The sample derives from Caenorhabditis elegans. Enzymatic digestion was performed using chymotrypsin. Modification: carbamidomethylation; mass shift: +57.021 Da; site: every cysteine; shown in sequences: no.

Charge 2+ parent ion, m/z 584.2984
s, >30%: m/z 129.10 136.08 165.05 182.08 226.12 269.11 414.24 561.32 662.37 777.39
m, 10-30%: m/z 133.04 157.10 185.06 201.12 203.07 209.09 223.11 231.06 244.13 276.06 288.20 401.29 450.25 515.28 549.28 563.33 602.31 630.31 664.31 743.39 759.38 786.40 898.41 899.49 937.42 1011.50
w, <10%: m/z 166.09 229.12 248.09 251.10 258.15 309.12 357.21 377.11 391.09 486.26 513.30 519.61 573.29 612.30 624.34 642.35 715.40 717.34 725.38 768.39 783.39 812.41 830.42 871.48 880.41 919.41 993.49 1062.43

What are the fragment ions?
y1 +Y at 182.08, y2 +S at 269.11, y7 at 783.39, y8 +D at 898.41, y9 +L at 1011.50, b2 +GV at 157.10, b5 +LDK at 513.30, b6 +E at 642.35, b8 +SG at 786.40, b9 +L at 899.49, b9 2+ at 450.25, y2-H2O at 251.10, y8-H2O at 880.41, y9-H2O at 993.49, b6-H2O at 624.34, b8-H2O at 768.39, a2 at 129.10, a9 at 871.48, int(SGL) at 258.15, int(LDK) at 357.21, int(LDKE) at 486.26, imm. Y at 136.08

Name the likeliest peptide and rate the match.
{"GVLDKESGLSY": "99%"}

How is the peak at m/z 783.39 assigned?
You are looking at y7 at m/z 783.39, which corresponds to the last 7 residues (KESGLSY), charge 1+.

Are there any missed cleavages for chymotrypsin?
The chain stayed uncut after L3 and L9, which makes 2.

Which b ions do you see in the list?
b2, b5, b6, b8 and b9.